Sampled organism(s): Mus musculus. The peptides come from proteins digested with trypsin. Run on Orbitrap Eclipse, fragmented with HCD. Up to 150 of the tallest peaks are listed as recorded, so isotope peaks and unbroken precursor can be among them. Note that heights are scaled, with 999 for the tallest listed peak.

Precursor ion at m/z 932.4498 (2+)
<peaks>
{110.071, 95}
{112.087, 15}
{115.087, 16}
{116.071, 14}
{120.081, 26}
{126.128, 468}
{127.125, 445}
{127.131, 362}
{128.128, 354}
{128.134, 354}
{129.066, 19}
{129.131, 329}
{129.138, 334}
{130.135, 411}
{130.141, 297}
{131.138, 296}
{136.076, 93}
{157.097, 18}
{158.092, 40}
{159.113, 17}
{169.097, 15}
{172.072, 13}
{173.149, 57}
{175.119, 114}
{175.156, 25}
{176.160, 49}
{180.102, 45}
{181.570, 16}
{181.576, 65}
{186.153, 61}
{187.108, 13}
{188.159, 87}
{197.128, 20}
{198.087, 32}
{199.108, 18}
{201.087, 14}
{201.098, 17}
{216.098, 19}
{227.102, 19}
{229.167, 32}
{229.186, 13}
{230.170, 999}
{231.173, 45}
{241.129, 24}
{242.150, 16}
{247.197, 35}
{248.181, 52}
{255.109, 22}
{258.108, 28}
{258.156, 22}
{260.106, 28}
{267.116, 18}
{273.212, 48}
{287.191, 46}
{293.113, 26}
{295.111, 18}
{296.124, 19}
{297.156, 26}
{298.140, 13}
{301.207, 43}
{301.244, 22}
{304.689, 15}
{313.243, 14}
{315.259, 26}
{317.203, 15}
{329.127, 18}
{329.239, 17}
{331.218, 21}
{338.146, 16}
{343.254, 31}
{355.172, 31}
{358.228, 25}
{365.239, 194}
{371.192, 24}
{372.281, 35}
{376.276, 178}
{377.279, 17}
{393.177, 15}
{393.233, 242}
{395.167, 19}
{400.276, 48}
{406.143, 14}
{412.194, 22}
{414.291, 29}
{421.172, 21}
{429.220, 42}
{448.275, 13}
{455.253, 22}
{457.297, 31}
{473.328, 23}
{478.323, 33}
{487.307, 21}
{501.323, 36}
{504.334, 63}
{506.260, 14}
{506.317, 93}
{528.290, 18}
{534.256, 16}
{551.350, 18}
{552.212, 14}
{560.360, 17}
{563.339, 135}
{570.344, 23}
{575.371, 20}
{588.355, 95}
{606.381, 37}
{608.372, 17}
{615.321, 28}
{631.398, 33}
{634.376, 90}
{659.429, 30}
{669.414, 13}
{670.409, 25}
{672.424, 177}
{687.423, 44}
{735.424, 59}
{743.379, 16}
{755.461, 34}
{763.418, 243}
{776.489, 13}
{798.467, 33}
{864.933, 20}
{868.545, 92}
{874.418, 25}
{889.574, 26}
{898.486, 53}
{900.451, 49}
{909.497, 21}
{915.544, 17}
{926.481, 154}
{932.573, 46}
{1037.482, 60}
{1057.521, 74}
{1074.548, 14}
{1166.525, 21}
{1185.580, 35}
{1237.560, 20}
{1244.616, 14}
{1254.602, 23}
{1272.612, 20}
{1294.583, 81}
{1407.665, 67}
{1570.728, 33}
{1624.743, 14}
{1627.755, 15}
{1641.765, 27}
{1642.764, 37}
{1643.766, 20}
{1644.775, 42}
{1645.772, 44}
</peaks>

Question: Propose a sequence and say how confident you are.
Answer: (+229.16)-YLGAEYMQSVGNM(+15.99)R
ID confidence: confident, 99%

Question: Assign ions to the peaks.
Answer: immonium R-NH3 = 112.087; tag reporter = 126.128; tag reporter = 127.125; tag reporter = 127.131; tag reporter = 128.128; tag reporter = 128.134; tag reporter = 129.131; tag reporter = 129.138; tag reporter = 130.135; tag reporter = 130.141; tag reporter = 131.138; immonium Y = 136.076; y(1)-NH3 = 158.092; y(1) = 175.119; whole tag = 230.170; whole tag 13C = 231.173; int(LGA) = 242.150; int(GAE) = 258.108; y(2)-CH4SO = 258.156; a(1) = 365.239; int(LGAE) = 371.192; b(1) = 393.233; int(GAEY) = 421.172; y(4)-CH4SO = 429.220; a(2) = 478.323; b(2) = 506.317; y(5)-CH4SO = 528.290; int(EYMQ) = 552.212; b(3) = 563.339; a(4) = 606.381; y(6)-CH4SO = 615.321; b(4) = 634.376; a(5) = 735.424; y(7)-CH4SO = 743.379; b(5) = 763.418; y(8)-CH4SO = 874.418; a(6) = 898.486; precursor-CH4SO 2+ = 900.451; b(6) = 926.481; y(9)-CH4SO = 1037.482; b(7) = 1057.521; y(10)-CH4SO = 1166.525; b(8) = 1185.580; y(11)-CH4SO = 1237.560; a(9) = 1244.616; b(9)-H2O = 1254.602; b(9) = 1272.612; y(12)-CH4SO = 1294.583; y(13)-CH4SO = 1407.665

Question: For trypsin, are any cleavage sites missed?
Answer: Missed sites: 0.

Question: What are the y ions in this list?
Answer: y1.